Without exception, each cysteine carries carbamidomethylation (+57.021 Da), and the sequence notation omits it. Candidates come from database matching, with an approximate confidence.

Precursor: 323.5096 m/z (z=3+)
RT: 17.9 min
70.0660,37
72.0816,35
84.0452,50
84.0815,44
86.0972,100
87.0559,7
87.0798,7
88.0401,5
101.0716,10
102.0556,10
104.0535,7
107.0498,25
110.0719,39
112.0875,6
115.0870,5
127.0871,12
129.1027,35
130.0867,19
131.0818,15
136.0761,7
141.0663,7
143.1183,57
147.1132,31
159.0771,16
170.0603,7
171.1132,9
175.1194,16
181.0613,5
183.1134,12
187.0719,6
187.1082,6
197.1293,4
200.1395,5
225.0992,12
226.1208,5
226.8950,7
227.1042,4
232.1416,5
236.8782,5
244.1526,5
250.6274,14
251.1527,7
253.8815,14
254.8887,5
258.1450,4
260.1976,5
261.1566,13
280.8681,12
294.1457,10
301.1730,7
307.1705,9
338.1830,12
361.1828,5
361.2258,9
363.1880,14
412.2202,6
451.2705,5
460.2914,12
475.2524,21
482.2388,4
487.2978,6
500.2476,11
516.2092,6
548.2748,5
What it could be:
1. QNLLHSEK	confident, 99%
PTMs: none; Monoisotopic mass: 967.5087 Da; Precursor error: -1.8 ppm; Backbone bonds with an ion: 4 of 7; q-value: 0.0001; Protein: Protein phosphatase 1 regulatory subunit 12A (PPP1R12A, O14974); Position in protein: 287-294; Order taken from the database: Q1-L3, S6-E7
Peaks accounted for: {"84.0452": "E-H2O immonium", "84.0815": "K-NH3 immonium", "86.0972": "L/I immonium", "87.0559": "N immonium", "101.0716": "a1", "102.0556": "E immonium", "110.0719": "H immonium", "129.1027": "y1-H2O", "130.0867": "y1-NH3", "147.1132": "y1", "225.0992": "b2-H2O", "250.6274": "y4 2+", "258.1450": "y2-H2O", "307.1705": "y5 2+", "338.1830": "b3-H2O", "363.1880": "y3", "412.2202": "y7-NH3 2+", "451.2705": "b4-H2O", "482.2388": "y4-H2O", "500.2476": "y4"}

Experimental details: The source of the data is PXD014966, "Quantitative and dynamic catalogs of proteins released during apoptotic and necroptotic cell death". The analysed material came from Homo sapiens. Sample details: time: 7 h; method: label-free. Proteolysis was carried out with trypsin. Note that fragmentation was by HCD.